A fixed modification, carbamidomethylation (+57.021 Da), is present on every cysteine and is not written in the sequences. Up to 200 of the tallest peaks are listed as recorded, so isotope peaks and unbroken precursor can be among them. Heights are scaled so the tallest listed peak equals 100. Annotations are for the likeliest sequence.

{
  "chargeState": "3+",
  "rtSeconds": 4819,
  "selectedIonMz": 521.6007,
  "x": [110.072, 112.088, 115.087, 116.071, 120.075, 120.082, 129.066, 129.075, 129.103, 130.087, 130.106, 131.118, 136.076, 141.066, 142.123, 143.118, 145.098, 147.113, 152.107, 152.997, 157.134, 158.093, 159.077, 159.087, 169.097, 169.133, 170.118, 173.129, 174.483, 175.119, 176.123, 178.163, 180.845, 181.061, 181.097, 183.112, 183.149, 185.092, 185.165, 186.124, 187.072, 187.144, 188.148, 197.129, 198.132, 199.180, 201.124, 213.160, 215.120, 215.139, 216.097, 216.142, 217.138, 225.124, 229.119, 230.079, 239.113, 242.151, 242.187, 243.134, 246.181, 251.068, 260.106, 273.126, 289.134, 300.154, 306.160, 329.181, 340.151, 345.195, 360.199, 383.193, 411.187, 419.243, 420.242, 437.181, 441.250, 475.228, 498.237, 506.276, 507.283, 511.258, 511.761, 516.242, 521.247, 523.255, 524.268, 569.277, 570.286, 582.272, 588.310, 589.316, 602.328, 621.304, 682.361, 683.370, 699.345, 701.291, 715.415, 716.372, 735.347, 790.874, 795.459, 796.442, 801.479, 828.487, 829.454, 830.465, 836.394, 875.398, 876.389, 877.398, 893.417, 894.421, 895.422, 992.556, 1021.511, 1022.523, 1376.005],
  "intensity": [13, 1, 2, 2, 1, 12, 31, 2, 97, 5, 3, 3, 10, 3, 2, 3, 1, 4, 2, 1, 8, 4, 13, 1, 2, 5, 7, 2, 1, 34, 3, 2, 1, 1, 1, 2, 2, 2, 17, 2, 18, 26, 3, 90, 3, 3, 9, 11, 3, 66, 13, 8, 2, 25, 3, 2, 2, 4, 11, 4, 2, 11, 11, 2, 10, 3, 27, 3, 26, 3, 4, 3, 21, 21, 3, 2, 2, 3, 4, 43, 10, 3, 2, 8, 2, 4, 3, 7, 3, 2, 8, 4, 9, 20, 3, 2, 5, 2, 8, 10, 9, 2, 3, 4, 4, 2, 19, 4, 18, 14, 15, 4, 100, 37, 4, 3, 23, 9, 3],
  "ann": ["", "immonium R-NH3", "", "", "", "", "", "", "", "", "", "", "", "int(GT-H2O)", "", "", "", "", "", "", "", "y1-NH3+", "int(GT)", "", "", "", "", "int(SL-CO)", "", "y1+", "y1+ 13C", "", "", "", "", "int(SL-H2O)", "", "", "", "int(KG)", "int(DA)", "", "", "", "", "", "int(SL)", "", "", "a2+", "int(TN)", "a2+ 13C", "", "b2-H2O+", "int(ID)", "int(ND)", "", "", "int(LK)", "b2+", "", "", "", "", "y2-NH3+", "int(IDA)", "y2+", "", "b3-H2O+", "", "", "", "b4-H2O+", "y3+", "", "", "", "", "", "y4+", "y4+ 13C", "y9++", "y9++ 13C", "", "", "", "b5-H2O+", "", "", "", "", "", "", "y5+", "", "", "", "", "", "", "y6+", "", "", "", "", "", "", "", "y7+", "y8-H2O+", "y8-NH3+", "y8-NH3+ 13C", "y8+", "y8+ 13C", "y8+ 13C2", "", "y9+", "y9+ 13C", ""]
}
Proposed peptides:
- EIDALKGTNDSLMR [secure]
PTMs: none
Calculated monoisotopic mass: 1561.7770 Da
Error: +2.1 ppm
Share of listed intensity explained: 53%
Bonds covered: 10 of 13
Observed mass: 1561.780 Da
Stretches of unproven order: E1-I2, D3-L5

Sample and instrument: Organism of origin: Homo sapiens. Sample conditions: material: colon mucosa biopsy; clinical group: rheumatoid arthritis, gastrointestinal healthy; method: label-free LC-MS/MS, Q Exactive Plus, positive DDA. Fragmentation was carried out by HCD.